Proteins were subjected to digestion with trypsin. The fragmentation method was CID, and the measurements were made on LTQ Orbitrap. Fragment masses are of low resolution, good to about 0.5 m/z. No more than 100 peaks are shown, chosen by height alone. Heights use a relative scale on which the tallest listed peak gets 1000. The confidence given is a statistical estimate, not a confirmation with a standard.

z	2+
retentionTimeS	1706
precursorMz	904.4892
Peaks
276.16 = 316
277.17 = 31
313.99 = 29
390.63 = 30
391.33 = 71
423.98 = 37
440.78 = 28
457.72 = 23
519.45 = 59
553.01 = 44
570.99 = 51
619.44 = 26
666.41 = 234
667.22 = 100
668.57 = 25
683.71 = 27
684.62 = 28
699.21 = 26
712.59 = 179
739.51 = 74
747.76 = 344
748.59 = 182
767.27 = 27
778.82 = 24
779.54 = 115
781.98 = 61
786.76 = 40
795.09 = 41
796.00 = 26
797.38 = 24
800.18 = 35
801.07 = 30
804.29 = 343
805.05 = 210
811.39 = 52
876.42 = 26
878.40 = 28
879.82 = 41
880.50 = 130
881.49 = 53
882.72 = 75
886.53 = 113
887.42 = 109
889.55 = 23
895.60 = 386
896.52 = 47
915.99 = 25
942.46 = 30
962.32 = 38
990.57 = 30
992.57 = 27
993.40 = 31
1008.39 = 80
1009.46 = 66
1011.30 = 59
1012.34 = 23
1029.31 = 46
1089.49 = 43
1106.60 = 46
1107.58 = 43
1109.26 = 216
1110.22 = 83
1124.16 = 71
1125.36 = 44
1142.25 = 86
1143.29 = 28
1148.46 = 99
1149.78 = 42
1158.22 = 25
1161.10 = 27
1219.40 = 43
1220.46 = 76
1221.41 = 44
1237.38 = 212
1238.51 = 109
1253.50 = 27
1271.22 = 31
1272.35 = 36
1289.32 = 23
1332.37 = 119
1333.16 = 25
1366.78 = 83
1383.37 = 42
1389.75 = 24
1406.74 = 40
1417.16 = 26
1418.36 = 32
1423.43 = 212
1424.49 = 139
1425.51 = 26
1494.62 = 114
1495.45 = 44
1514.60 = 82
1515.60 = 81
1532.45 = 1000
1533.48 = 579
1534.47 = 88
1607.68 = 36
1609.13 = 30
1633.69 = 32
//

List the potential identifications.
SIIAGEQTQTIFKDTR
Certainty: 0.99

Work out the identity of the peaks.
b14 at 1532.45 | b14 M+1 at 1533.48 | precursor-H2O^2+ at 895.60 | y13^2+ at 747.76 | y14^2+ at 804.29 | y2 at 276.16 | y5 at 666.41 | y9 at 1109.26 | y10 at 1237.38 | y12 at 1423.43 | y12^2+ at 712.59 | y12 M+1 at 1424.49 | y7 at 880.50 | y6 at 779.54 | y13 at 1494.62 | y10 M+1 at 1238.51 | y5 M+1 at 667.22 | b11 at 1142.25 | y9 M+1 at 1110.22 | y11 at 1366.78 | b14-H2O at 1514.60 | y8 at 1008.39 | y10-NH3 at 1220.46 | b10-H2O at 1011.30 | y7 M+1 at 881.49 | b6 at 570.99 | b10 at 1029.31 | y13 M+1 at 1495.45 | b6-H2O at 553.01 | y10-NH3 M+1 at 1221.41 | y10-H2O at 1219.40 | b5-H2O at 423.98 | y14 at 1607.68 | b8 at 800.18 | b15 at 1633.69 | b3 at 313.99 | b11 M+1 at 1143.29 | b7 at 699.21